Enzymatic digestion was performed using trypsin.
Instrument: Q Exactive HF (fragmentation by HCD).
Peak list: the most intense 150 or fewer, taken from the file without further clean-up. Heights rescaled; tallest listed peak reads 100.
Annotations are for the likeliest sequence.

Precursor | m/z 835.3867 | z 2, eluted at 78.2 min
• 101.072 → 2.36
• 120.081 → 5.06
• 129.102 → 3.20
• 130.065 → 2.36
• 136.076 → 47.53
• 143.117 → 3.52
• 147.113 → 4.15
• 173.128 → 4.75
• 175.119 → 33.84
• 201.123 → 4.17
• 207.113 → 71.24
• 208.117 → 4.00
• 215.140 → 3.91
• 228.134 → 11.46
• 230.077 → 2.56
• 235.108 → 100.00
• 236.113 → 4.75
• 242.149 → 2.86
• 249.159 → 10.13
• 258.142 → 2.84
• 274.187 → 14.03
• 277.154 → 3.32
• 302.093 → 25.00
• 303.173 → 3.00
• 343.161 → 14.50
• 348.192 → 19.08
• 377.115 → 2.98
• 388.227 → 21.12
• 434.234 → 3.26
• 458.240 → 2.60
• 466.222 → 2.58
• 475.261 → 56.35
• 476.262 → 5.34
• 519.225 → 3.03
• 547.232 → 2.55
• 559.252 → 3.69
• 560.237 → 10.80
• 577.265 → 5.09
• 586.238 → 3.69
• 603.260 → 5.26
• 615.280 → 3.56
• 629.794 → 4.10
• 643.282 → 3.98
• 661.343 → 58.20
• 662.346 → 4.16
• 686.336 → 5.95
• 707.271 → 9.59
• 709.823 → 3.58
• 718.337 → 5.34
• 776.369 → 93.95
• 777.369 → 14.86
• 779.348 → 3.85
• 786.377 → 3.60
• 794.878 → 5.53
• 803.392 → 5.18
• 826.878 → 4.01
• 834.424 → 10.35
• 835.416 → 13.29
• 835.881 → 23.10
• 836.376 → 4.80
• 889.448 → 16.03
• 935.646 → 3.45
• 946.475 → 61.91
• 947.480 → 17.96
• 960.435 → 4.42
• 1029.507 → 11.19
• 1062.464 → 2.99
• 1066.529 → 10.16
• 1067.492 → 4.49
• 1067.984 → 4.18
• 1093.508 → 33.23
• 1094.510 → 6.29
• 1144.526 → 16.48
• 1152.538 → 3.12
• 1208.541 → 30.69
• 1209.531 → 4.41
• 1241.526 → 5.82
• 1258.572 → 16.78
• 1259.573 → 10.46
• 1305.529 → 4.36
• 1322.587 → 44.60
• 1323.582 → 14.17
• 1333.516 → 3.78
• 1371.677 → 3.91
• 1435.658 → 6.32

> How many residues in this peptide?
Residue count: 14.

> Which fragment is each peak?
mz,ion
136.08,Y immonium
175.12,y1
207.11,a2
208.12,a2 M+1
228.13,int LN
230.08,int ND
235.11,b2
236.11,b2 M+1
249.16,int YL-CO
274.19,y2
277.15,int YL
343.16,int LND
348.19,b3
377.12,int NDM[+15.9949]
388.23,y3
458.24,y4-NH3
475.26,y4
476.26,y4 M+1
559.25,b5-H2O
560.24,b5-NH3
577.27,b5
661.34,y5
662.35,y5 M+1
686.34,y12-CH4SO^2+
707.27,b6-NH3
709.82,y12-NH3^2+
718.34,y12^2+
776.37,y6
777.37,y6 M+1
803.39,prec-CH4SO^2+
826.88,prec-NH3^2+
889.45,y7
946.48,y8
947.48,y8 M+1
1029.51,y9-CH4SO
1093.51,y9
1094.51,y9 M+1
1208.54,y10
1322.59,y11
1323.58,y11 M+1
1435.66,y12

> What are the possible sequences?
AYLNDM[+15.9949]GIDWSNVR (99%)